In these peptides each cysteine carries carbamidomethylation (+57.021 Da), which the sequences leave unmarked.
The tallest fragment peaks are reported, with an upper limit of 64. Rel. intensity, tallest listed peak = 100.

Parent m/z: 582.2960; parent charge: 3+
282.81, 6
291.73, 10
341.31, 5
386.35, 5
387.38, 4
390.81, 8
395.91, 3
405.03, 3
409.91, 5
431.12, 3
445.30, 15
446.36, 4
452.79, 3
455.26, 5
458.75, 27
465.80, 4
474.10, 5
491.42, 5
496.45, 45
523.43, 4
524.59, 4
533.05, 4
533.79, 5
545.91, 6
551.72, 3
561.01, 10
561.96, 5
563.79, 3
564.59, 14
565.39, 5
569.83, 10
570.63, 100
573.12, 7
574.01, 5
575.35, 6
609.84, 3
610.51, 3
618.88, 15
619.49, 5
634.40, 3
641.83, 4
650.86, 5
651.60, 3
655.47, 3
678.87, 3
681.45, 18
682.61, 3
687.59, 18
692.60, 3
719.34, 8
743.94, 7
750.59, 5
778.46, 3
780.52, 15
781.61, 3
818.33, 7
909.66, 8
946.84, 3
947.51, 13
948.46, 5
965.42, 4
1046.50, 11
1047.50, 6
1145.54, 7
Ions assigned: 496.45 -> y12+++, 458.75 -> y11+++, 687.59 -> y11++, 681.45 -> y5, 780.52 -> y6, 618.88 -> y10++, 445.30 -> y3, 947.51 -> b8-H2O, 1046.50 -> b9-H2O, 291.73 -> y4++, 909.66 -> y7, 719.34 -> b6-H2O, 743.94 -> y12++, 1047.50 -> b9-H2O isotope, 948.46 -> b8-H2O isotope, 650.86 -> b11++, 455.26 -> y7++, 446.36 -> y3 isotope, 965.42 -> b8, 781.61 -> y6 isotope, 682.61 -> y5 isotope
Best candidate: EEIHNNVEVVHTYR[Label:13C(6)]
Assignment confidence: high, 99%
Precursor mass error: +1.5 ppm
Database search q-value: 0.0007
Source protein: Protein NDRG1 (Ndrg1, Q62433)
Neutral mass: 1743.866 Da

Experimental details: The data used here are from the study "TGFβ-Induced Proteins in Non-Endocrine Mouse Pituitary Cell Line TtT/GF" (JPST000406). Species of origin: Mus musculus. Sample conditions: strain: TtT/GF; material: cultured cells; silac mix: vehicle (light) and TGFβ (heavy); fraction: fraction 8. Proteins were cut into peptides with trypsin. Spectra were acquired on LTQ Orbitrap. The fragment scans are low resolution (about ±0.5 m/z).